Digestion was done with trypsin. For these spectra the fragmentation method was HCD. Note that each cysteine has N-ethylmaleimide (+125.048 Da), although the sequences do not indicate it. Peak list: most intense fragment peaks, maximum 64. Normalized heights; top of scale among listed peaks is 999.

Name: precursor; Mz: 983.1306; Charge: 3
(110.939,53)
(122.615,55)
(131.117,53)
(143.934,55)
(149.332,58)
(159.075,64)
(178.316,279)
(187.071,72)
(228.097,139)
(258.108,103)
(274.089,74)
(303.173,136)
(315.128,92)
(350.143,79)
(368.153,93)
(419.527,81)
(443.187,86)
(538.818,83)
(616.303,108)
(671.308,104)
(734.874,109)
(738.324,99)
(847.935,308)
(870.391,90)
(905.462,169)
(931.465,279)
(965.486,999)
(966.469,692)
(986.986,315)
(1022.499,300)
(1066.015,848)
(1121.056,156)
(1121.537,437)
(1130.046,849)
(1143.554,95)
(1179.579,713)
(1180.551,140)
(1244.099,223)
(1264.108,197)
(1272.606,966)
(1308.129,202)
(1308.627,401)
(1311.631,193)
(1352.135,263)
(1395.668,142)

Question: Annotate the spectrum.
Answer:
* 1272.61 = y23(2+)
* 1130.05 = y20(2+)
* 1066.02 = y19(2+)
* 1179.58 = y21(2+)
* 1121.54 = y20-17(2+)
* 1308.63 = y24(2+) M+1
* 986.99 = y17(2+)
* 847.94 = y15(2+)
* 1022.50 = y18(2+)
* 931.47 = y8
* 1244.10 = y22(2+)
* 1308.13 = y24(2+)
* 1264.11 = y23-17(2+)
* 1311.63 = y12
* 905.46 = y16(2+)
* 228.10 = b3-18
* 303.17 = y2
* 616.30 = y5
* 671.31 = b8-18
* 258.11 = int. EQ
* 1143.55 = y10
* 315.13 = b4-18
* 443.19 = b6-18
* 187.07 = int. GE
* 159.08 = b2

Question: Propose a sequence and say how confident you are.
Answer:
- ASSSAGEVQSAYDNLRPAPDMAISPEQR (confidence 0.99)

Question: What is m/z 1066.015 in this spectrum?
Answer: At m/z 1066.015 the ion is y19(2+), which denotes the last 19 residues (SAYDNLRPAPDMAISPEQR), charge 2+.

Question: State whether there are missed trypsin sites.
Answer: None.